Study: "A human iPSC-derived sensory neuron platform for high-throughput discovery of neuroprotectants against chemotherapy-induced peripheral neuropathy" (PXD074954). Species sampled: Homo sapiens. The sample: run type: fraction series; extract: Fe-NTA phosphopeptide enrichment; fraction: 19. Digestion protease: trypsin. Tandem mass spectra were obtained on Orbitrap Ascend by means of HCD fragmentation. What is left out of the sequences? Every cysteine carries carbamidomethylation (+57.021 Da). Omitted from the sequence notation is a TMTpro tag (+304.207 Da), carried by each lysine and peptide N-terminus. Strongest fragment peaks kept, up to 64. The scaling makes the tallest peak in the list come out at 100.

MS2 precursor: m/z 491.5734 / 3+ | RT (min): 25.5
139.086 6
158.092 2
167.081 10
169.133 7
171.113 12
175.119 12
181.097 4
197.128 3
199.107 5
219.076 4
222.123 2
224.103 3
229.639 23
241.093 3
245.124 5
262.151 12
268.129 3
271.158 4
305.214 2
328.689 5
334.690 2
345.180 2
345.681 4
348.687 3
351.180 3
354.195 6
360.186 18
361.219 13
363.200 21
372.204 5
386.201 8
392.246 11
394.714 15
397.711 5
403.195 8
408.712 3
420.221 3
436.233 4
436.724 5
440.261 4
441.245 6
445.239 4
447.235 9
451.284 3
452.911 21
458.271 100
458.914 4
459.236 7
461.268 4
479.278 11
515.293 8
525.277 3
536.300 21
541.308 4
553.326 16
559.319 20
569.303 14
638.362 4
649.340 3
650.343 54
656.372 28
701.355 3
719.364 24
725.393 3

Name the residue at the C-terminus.
R = arginine.

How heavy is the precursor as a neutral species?
The value is 1471.698 Da, the product of (m/z − 1.00728) and 3.

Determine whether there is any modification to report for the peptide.
Yes. Mods: phosphorylation on S5.

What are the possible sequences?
{"SSGNS(+79.97)PTPVSR": "firm"}

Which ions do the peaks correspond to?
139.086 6 unknown
158.092 2 y1-NH3
167.081 10 unknown
169.133 7 internal PV-CO
171.113 12 internal PT-CO
175.119 12 y1
181.097 4 internal PT-H2O
197.128 3 internal PV
199.107 5 internal PT
219.076 4 unknown
222.123 2 unknown
224.103 3 unknown
229.639 23 y4++
241.093 3 unknown
245.124 5 y2-NH3
262.151 12 y2
268.129 3 unknown
271.158 4 y5-H2O++
305.214 2 cleaved tag
328.689 5 y6++
334.690 2 unknown
345.180 2 unknown
345.681 4 unknown
348.687 3 unknown
351.180 3 unknown
354.195 6 unknown
360.186 18 unknown
361.219 13 y3
363.200 21 y7-H3PO4++
372.204 5 unknown
386.201 8 unknown
392.246 11 b1
394.714 15 unknown
397.711 5 unknown
403.195 8 unknown
408.712 3 unknown
420.221 3 y8-H3PO4++
436.233 4 unknown
436.724 5 unknown
440.261 4 y4-H2O
441.245 6 y4-NH3
445.239 4 unknown
447.235 9 unknown
451.284 3 a2
452.911 21 unknown
458.271 100 y4
458.914 4 p-H3PO4+++
459.236 7 unknown
461.268 4 b2-H2O
479.278 11 b2
515.293 8 unknown
525.277 3 unknown
536.300 21 b3
541.308 4 y5-H2O
553.326 16 unknown
559.319 20 y5
569.303 14 unknown
638.362 4 y6-H2O
649.340 3 unknown
650.343 54 b4
656.372 28 y6
701.355 3 unknown
719.364 24 b5-H3PO4
725.393 3 y7-H3PO4

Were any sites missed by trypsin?
None present.

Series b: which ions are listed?
b1, b2, b3 and b4.

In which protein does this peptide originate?
BAG family molecular chaperone regulator 4 (BAG4, O95429), residues 175 to 185.